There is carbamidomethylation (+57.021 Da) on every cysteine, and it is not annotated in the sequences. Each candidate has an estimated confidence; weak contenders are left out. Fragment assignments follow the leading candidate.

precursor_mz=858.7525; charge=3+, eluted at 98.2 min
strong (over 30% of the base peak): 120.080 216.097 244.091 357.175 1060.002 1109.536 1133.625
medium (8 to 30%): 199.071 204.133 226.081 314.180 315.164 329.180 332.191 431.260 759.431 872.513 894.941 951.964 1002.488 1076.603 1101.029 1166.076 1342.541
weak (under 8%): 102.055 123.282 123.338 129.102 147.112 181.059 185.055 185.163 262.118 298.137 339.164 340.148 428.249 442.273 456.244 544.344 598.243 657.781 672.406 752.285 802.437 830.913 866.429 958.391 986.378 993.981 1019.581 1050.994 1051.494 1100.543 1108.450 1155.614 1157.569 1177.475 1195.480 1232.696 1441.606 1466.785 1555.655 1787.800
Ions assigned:
E immonium 102.055
F immonium 120.080
y1-H2O 129.102
y1 147.112
y2 204.133
a2 216.097
b2-H2O 226.081
b2 244.091
int GGF 262.118
y3-H2O 314.180
y3-NH3 315.164
a3 329.180
y3 332.191
b3-H2O 339.164
b3-NH3 340.148
b3 357.175
y8-NH3++ 428.249
y4 431.260
b4 456.244
y5 544.344
y6 672.406
y7 759.431
y16++ 830.913
y17++ 866.429
y8 872.513
y18++ 894.941
y19++ 951.964
y20-NH3++ 993.981
y20++ 1002.488
y9 1019.581
y21-H2O++ 1050.994
y21-NH3++ 1051.494
y21++ 1060.002
y10 1076.603
y22-NH3++ 1101.029
b11 1108.450
y22++ 1109.536
y11 1133.625
y23-NH3++ 1157.569
y23++ 1166.076
b12-H2O 1177.475
b12 1195.480
y12 1232.696
b13 1342.541
b14 1441.606
y14 1466.785
b16 1555.655
Candidate: NEIVDTNGAGDSFVGGFLSQLVQGK with a sodium ion in place of a proton (+21.982 Da); the site is not settled 0.90
Source protein: Adenosine kinase (AXG93_48s1130, A0A176VX86)
Position in protein: 294-318
Species: Marchantia polymorpha

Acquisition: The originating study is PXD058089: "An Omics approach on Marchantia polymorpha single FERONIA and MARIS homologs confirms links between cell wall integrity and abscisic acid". Organism of origin: Marchantia polymorpha. Thalli with rhizoids ground, urea/DTT extraction, chloroform-methanol precipitation, trypsin digest; pooled library SCX StageTip fractionation; EASY-nLC 1200 C18 nanoLC, Q Exactive Plus, data-dependent Top15 HCD. Conditions of this sample: run type: fraction series; material: thallus with rhizoids; pooled conditions: Tak-1, Tak-2, Mpfer-1, Mpmri-1; extract: strong cation exchange fractionation; fraction: SCX fraction 8. Protease: trypsin. MS2 spectra: HCD, acquired on Q Exactive Plus.